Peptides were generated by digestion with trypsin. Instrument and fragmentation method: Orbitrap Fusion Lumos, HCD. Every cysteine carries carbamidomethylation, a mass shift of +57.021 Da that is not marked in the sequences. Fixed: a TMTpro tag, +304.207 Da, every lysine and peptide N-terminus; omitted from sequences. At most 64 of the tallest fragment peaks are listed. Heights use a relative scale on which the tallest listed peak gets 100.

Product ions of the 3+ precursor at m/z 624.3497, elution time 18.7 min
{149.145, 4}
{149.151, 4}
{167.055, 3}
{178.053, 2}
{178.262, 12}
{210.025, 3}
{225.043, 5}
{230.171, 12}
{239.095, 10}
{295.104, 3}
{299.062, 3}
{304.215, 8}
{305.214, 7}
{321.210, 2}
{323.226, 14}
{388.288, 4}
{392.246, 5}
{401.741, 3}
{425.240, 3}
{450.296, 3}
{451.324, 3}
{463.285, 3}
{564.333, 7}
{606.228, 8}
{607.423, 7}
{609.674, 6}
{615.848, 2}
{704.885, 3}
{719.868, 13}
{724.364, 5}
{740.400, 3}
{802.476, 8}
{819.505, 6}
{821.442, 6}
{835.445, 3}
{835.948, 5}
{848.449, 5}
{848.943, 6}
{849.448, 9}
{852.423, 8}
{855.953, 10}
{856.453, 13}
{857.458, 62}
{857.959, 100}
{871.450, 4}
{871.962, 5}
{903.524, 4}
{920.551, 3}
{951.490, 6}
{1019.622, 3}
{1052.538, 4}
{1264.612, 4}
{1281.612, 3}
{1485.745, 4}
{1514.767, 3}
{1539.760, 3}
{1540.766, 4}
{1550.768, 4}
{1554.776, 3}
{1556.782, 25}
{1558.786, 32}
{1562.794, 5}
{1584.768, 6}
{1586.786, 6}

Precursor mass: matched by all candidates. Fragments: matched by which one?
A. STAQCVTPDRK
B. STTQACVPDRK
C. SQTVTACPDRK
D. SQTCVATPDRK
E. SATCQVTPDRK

Answer E: SATCQVTPDRK.

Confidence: 0.99
Fragment assignments: 451.324 is y1, 607.423 is y2, 304.215 is y2(2+), 819.505 is y4, 920.551 is y5, 1019.622 is y6, 704.885 is y9(2+), 740.400 is y10(2+), 392.246 is b1, 463.285 is b2, 564.333 is b3, 724.364 is b4, 852.423 is b5, 951.490 is b6, 1052.538 is b7, 1264.612 is b9, 802.476 is y4-NH3, 401.741 is y4-NH3(2+), 903.524 is y5-NH3, 305.214 is whole tag